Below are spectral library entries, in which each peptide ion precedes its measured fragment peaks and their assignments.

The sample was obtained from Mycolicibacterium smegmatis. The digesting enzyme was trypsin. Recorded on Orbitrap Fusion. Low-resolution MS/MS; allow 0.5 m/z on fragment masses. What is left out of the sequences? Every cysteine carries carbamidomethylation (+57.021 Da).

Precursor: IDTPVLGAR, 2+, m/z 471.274
120.2 67
121.1 8
129.2 24
130.2 18
136.2 13
147.1 19
155.1 9
157.1 23 y1-H2O
158.1 15
159.1 23
169.2 27
170.1 9
171.1 12
173.1 10
175.1 42 y1
183.1 17
185.2 14
197.1 22
199.2 11
200.3 9
201.2 34 a2
209.2 11
217.1 10
227.2 12
228.2 9
229.1 49 b2
230.1 11
242.2 9
260.2 31
267.1 54
268.1 15
286.2 13
295.1 10
303.2 35 y3
306.7 29 y6++
313.2 15
348.0 16
370.3 14
388.2 14
399.3 11 y4-NH3 or a4
402.3 12
403.2 11
405.8 15
416.3 67 y4
453.3 19
489.3 11
515.3 54 y5
516.3 9 y5 iso1
560.3 15
612.4 100 y6
613.4 25 y6 iso1
628.4 18
629.4 9
647.3 44
648.3 10
669.5 14
713.5 29 y7
714.4 9 y7 iso1
756.5 13
794.3 9
810.5 13 y8-H2O
827.5 23
828.5 40 y8
829.5 9 y8 iso1
How sure: very high, 99%

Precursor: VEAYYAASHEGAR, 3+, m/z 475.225
122.1 11
129.1 29
136.1 33 immonium Y
145.1 10
150.2 7
155.1 10
158.1 10 y1-NH3
167.1 46
168.1 6
171.2 5
173.2 13
175.1 26 y1
178.1 35
179.1 11
183.2 8
195.1 100
196.1 24
201.1 20 a2
207.1 12
219.2 5
229.2 13 b2
233.1 11
235.0 11
244.1 6
272.2 6 a3
285.2 7
290.2 26
303.2 7 y3
324.2 9
328.9 7 y6++
341.3 5
342.2 10
364.1 7
371.2 6
398.2 5
399.5 8 y11+++ or y8++
432.1 9 y4
446.2 5
457.3 32
481.4 7 y9++
533.2 6
549.3 8
550.3 16
552.2 9
553.4 5
589.3 8
590.3 9
606.3 27
607.4 49
608.4 9
651.3 21
652.4 5
656.3 8 y6
727.4 7 y7
728.3 5
737.3 7
750.4 21 b7-H2O
753.4 13
754.5 65
755.4 21
798.5 12 y8
799.6 5 y8 iso1
821.4 19
822.4 5
How sure: very high, 99%

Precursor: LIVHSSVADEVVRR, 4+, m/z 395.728
129.1 20
130.1 13
147.1 20
157.0 7 y1-H2O
158.0 10
159.1 15
166.1 24
175.1 53 y1
176.2 7
183.3 8
185.1 28
187.1 12
197.1 11
199.2 81 a2
200.3 15
201.2 6
207.1 6
209.2 14 b2-H2O
215.3 18
220.2 12
225.1 15
227.2 20 b2
230.1 10
237.2 31
238.2 10
248.2 55
249.2 9
256.1 13
265.1 26
316.2 27
321.0 6
329.8 83 y5++
330.5 11
350.2 13
361.3 16
387.3 15 y6++
413.1 58
417.2 18
419.1 35 y11+++
422.6 14 y7++
423.4 10
440.3 10
472.4 12 y8++
476.3 9
506.5 7
512.3 12 y4-NH3
515.9 27 y9++
550.5 14 b5 or y10-H2O++
559.5 100 y10++
560.3 11
563.3 60
564.4 35
619.1 8
628.1 20 y11++
641.3 10 y5-NH3
658.3 10 y5
659.2 6
676.3 28
677.5 16
726.4 8
756.4 9 y6-NH3
827.6 16
844.5 7 y7
943.5 9 y8
How sure: very high, 99%

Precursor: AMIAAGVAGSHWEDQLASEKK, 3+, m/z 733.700
127.1 72
129.1 54 y1-H2O
130.0 13
143.1 11
147.1 11 y1
157.1 16
175.1 88 a2
176.1 10
185.2 27
200.2 11
203.1 100 b2
204.2 11
212.8 9
214.0 10
217.1 12
239.1 9
240.1 22
256.1 16
270.2 9
271.2 22
275.2 22 y2
299.2 26
313.2 10
316.2 56 b3
327.2 13
345.2 23
365.1 9
384.1 10
387.2 22 b4
402.2 11 y7++
413.3 9
491.2 17 y4
562.4 19 y5
581.2 10
584.2 9
606.1 14
666.2 9
675.6 11
686.0 28 y11++
686.9 11
696.5 10
712.2 14
757.9 24 y13++
784.5 9
785.4 13
793.9 52
803.4 15 y7
831.7 9
843.2 17 y15++
844.0 8
871.6 87 y16++
872.5 21
898.6 17 b18++
907.4 91 y17++
924.7 12
933.9 11
942.8 93 y18++
943.6 36
999.2 35 y19++
1000.0 15
1047.5 19 y9
1048.5 13 y9 iso1
1233.7 21 y10
1234.5 10 y10 iso1
How sure: very high, 99%

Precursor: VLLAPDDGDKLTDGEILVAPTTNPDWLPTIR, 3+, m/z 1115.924
130.0 15
175.1 25 y1
185.2 46 a2
186.1 16
186.9 16
197.1 18
199.2 18
200.2 18
213.1 77 b2
217.1 14
226.1 16
227.2 19
272.2 14
281.3 17
284.1 25
298.2 14 a3
300.2 20
326.3 100 b3
327.3 30
369.3 25 a4
371.2 15
385.1 17
389.2 15 y3
397.3 33 b4
399.2 18
414.2 26
429.3 14
440.2 15
467.2 16
486.3 70 y4
487.3 16 y4 iso1
501.2 15
554.0 14
572.5 20
599.4 41 y5
628.6 21
629.3 14
664.1 14
664.7 16
697.1 17
706.1 26 b14++ or y12++
721.5 21
741.4 29 y13++
770.7 46 b15++
785.5 44 y6
786.5 19 y6 iso1
791.6 14
797.6 14
818.6 17
827.2 15 b16++
949.8 17
997.6 75 y8
998.5 35 y8 iso1
1094.5 16
1107.7 14
1111.5 20 y9
1143.6 35
1144.5 20
1212.7 18 y10
1213.6 14 y10 iso1
1214.6 18 b24-H2O++
1256.6 22
1410.8 45 y12 or b14
1411.7 48
How sure: very high, 99%